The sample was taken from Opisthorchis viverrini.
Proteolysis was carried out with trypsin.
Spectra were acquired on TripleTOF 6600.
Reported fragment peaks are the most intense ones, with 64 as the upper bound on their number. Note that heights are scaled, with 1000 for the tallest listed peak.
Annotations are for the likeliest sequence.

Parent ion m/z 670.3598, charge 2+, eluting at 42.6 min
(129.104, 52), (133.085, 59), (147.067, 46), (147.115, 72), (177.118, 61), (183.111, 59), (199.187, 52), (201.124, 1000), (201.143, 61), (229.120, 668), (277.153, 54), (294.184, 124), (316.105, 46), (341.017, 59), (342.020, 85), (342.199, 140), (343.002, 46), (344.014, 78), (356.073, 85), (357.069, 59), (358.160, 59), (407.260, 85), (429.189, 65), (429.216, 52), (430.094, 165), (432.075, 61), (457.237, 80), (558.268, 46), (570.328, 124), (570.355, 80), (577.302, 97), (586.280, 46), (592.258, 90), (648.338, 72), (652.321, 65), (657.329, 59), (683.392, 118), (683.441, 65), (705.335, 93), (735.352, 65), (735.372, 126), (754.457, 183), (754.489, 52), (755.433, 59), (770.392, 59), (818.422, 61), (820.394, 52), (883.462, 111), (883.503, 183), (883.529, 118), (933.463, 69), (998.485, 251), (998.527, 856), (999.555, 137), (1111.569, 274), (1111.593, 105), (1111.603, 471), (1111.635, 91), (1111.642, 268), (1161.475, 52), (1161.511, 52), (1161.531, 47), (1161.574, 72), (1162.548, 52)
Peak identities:
147.12,y1
294.18,y2
407.26,y3
570.33,y4
754.46,y6
883.50,y7
998.53,y8
1111.60,y9
229.12,b2
342.20,b3
457.24,b4
586.28,b5
770.39,b7
933.46,b8
129.10,y1-18
277.15,y2-17
201.12,a2
Candidate sequences: {"DIIDEALYLFK": "99%"}
Chemical formula: C64H98N12O19; Mass error: -1.5 ppm; Explained intensity: 51%; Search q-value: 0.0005; Species: Opisthorchis viverrini; Neutral mass: 1338.705 Da